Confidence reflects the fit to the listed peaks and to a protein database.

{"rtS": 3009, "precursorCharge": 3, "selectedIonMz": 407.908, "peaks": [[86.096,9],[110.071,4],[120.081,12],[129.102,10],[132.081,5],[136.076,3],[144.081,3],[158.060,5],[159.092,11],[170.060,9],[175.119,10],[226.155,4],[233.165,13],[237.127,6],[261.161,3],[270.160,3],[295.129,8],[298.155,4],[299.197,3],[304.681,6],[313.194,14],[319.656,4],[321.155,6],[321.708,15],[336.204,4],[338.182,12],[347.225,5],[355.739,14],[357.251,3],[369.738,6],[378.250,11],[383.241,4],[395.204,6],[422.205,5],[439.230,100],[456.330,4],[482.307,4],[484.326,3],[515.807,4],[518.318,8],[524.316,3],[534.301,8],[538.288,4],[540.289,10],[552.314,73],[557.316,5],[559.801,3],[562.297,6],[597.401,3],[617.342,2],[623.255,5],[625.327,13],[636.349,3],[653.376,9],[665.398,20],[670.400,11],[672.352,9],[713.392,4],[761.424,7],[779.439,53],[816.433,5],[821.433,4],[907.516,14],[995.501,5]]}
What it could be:
#1 WKKNILTYR, probability 0.99
PTMs: none
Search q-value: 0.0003
Species: Mus musculus
Measured neutral mass: 1220.702 Da
Peak identities: L/I immonium (86.096), Y immonium (136.076), W immonium (159.092), y1 (175.119), b4-H2O^2 (270.160), b2-NH3 (298.155), y2-NH3 (321.155), y2 (338.182), b6-H2O^2 (383.241), y3-NH3 (422.205), y3 (439.230), int. KKNI (484.326), y8^2 (518.318), y4-H2O (534.301), b4-NH3 (540.289), y4 (552.314), b4 (557.316), b5-NH3 (653.376), y5 (665.398), b5 (670.400), y6-H2O (761.424), y6 (779.439)

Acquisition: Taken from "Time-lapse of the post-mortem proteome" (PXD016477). Organism: Mus musculus. Experimental condition: strain: CBB6F1; material: mandible (dentary); genotype: wild type; treatment: post-mortem at 21 °C; time: 24 h post-mortem. Digest: trypsin. Data acquired on Q Exactive.